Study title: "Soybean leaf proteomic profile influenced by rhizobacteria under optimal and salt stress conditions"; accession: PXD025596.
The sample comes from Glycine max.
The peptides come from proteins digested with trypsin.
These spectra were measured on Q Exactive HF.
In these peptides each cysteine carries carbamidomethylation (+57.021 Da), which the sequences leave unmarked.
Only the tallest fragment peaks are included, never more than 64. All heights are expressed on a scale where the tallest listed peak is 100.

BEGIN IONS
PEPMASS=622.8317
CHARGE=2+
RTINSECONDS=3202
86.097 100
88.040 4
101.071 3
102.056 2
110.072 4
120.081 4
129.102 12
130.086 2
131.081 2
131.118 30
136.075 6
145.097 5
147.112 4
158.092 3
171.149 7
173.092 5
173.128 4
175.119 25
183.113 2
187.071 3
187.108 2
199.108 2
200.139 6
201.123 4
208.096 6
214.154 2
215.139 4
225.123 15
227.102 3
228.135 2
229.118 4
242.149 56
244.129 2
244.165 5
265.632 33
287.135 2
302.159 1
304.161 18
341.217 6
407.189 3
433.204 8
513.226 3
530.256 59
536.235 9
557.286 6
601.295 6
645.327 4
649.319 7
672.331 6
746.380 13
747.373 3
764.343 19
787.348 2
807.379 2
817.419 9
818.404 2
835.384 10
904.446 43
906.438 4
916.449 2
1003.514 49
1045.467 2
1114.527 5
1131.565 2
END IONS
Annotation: y1 at 175.119 | y2 at 304.161 | y5 at 645.327 | y6 at 746.380 | y7 at 817.419 | y8 at 904.446 | y9 at 1003.514 | y10 at 1131.565 | b2 at 242.149 | b3 at 341.217 | y1-NH3 at 158.092 | y2-NH3 at 287.135 | y10-H2O++ at 557.286 | b2-NH3 at 225.123 | a2 at 214.154 | internal-AT-CO at 145.097 | internal-AT at 173.092 | internal-VS at 187.108 | internal-QV-CO at 200.139 | internal-VE-CO at 201.123 | internal-QV at 228.135 | internal-VE at 229.118 | immonium L/I at 86.097 | immonium Q at 101.071 | immonium E at 102.056
Top candidate: IQVSATNQVER (99%)
Mods: none
Theoretical neutral mass: 1243.6521 Da
Precursor mass error: -2.6 ppm
Explained intensity: 57%
Bond coverage: 8 of 10
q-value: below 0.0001
Source protein: Inositol-1-monophosphatase (LOC100796770, I1KDC3)
Protein positions: 215-225
Precursor neutral mass: 1243.649 Da